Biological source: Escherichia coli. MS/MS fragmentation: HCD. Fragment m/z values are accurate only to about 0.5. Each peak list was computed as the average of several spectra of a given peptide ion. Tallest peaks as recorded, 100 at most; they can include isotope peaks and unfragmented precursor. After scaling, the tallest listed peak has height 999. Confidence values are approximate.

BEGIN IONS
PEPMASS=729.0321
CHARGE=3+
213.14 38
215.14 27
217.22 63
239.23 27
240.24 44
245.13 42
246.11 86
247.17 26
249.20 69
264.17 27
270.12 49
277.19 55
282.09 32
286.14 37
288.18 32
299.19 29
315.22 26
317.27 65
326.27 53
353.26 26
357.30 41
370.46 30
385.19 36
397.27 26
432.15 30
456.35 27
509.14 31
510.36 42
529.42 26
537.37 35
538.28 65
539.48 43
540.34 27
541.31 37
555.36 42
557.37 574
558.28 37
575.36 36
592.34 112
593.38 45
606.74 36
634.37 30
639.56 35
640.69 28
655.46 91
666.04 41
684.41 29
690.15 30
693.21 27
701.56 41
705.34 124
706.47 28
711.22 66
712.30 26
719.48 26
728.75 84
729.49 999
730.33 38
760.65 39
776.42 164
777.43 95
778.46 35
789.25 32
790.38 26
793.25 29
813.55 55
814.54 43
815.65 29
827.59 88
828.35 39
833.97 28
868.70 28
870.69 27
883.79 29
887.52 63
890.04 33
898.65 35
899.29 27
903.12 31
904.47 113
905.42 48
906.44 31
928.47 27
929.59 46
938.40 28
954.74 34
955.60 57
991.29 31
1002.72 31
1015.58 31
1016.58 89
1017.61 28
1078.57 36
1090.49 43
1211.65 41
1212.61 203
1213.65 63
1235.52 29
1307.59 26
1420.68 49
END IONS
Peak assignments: b_2-H2O = 239.23 | y_2 = 246.11 | y_3-H2O = 299.19 | y_3 = 317.27 | a_3 = 357.30 | b_3 = 385.19 | b_5-H2O = 537.37 | b_5-NH3 = 538.28 | b_5 = 555.36 | y_5 = 592.34 | y_5 isotope = 593.38 | b_6-H2O = 634.37 | y_6 = 705.34 | y_6 isotope = 706.47 | y_13 2+ = 711.22 | y_7 = 776.42 | y_7 isotope = 777.43 | y_8-NH3 = 887.52 | y_8 = 904.47 | y_8 isotope = 905.42 | y_9 = 1090.49 | y_13 = 1420.68
Shortlist:
* QKQGIPLDAGSWQAIC[Carbamidomethyl]DAAR: 0.99
Mods: carbamidomethylation on C16
Elemental formula: C93H149N29O30S
Theoretical neutral mass: 2184.0746 Da
Protein match: Hydroxycarboxylate dehydrogenase B (hcxB, P30178)